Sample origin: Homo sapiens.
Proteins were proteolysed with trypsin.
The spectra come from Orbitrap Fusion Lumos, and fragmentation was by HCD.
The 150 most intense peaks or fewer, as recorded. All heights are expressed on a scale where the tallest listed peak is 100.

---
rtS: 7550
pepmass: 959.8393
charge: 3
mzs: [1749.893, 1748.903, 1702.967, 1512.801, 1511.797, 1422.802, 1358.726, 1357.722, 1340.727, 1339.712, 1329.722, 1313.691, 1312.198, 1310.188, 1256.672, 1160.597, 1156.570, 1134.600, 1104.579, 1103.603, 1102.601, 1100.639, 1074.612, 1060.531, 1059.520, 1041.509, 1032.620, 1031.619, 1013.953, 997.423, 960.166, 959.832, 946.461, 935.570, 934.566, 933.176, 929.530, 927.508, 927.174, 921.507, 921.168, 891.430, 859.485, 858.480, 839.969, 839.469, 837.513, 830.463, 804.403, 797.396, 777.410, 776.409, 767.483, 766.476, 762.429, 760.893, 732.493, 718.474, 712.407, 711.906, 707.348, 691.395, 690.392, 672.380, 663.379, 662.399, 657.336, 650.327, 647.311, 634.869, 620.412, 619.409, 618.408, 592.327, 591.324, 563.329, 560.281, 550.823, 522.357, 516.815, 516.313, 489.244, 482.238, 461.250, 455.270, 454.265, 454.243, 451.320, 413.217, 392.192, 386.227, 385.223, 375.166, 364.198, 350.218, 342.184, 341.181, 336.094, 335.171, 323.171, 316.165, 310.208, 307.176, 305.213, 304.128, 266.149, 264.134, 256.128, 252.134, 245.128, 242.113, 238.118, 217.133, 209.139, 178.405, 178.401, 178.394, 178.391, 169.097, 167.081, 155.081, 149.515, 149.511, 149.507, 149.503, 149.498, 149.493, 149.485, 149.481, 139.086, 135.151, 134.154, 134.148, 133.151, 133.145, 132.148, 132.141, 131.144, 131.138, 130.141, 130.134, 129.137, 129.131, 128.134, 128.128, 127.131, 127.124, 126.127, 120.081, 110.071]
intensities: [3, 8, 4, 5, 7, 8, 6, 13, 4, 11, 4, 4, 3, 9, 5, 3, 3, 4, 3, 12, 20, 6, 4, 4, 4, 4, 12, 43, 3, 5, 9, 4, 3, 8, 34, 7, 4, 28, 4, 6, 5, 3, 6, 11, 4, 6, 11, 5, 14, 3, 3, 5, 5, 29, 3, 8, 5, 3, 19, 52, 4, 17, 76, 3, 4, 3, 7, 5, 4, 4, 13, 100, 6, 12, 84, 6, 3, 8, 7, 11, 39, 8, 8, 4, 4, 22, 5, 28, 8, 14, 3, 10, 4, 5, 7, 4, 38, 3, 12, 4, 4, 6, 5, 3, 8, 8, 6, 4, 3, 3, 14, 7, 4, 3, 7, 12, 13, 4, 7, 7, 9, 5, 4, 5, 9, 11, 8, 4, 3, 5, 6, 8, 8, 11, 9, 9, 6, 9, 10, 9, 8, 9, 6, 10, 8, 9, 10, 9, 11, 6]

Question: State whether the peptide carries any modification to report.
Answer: Yep: acetylation on the N-terminus, phosphorylation on S18 and a TMTpro tag on K25.

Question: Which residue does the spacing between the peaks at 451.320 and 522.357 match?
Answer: A residue mass of 71.037, that of alanine (A), matches the observed gap of 71.037.

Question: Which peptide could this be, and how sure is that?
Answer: (ac)-AQVLHVPAPFPGTPGPAS(ph)PPAFPAK(tmtpro) (99%)

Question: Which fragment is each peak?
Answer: 451.320 [y1] | 522.357 [y2] | 619.409 [y3] | 310.208 [y3²⁺] | 766.476 [y4] | 837.513 [y5] | 934.566 [y6] | 1031.619 [y7] | 516.313 [y7²⁺] | 760.893 [y12²⁺] | 242.113 [b2] | 341.181 [b3] | 454.265 [b4] | 591.324 [b5] | 690.392 [b6] | 858.480 [b8] | 1102.601 [b10] | 1256.672 [b12] | 1357.722 [b13] | 1511.797 [b15] | 1100.639 [y8-H3PO4] | 550.823 [y8-H3PO4²⁺] | 634.869 [y10-H3PO4²⁺] | 663.379 [y11-H3PO4²⁺] | 1422.802 [y12-H3PO4] | 711.906 [y12-H3PO4²⁺] | 762.429 [y13-H3PO4²⁺] | 839.469 [y15-H3PO4²⁺] | 1310.188 [y23-NH3²⁺] | 323.171 [b3-H2O] | 672.380 [b6-H2O] | 385.223 [b7-H2O²⁺] | 1339.712 [b13-H2O] | 1748.903 [b18-H3PO4] | 563.329 [a5] | 662.399 [a6] | 1074.612 [a10] | 1329.722 [a13] | 927.174 [precursor-H3PO4³⁺] | 959.832 [precursor³⁺] | 155.081 [internal PG] | 169.097 [internal PA] | 217.133 [internal PF-CO] | 238.118 [internal PGT-H2O] | 245.128 [internal PF] | 252.134 [internal PGP] | 256.128 [internal PGT] | 266.149 [internal PAP] | 316.165 [internal APF] | 336.094 [internal PAS(ph)] | 350.218 [internal VLH] | 413.217 [internal PAPF] | 110.071 [imm(H)] | 120.081 [imm(F)] | 305.213 [intact tag] | 126.127 [reporter] | 127.124 [reporter] | 127.131 [reporter] | 128.128 [reporter] | 128.134 [reporter] | 129.131 [reporter] | 129.137 [reporter] | 130.134 [reporter] | 130.141 [reporter] | 131.138 [reporter] | 131.144 [reporter] | 132.141 [reporter] | 132.148 [reporter] | 133.145 [reporter] | 133.151 [reporter] | 134.148 [reporter] | 134.154 [reporter] | 135.151 [reporter] | 342.184 [b3 isotope] | 455.270 [b4 isotope] | 516.815 [y7²⁺ isotope] | 592.327 [b5 isotope] | 620.412 [y3 isotope] | 691.395 [b6 isotope] | 712.407 [y12-H3PO4²⁺ isotope] | 767.483 [y4 isotope] | 839.969 [y15-H3PO4²⁺ isotope] | 859.485 [b8 isotope] | 935.570 [y6 isotope] | 960.166 [precursor³⁺ isotope] | 1032.620 [y7 isotope] | 1103.603 [b10 isotope] | 1340.727 [b13-H2O isotope] | 1358.726 [b13 isotope] | 1512.801 [b15 isotope] | 1749.893 [b18-H3PO4 isotope]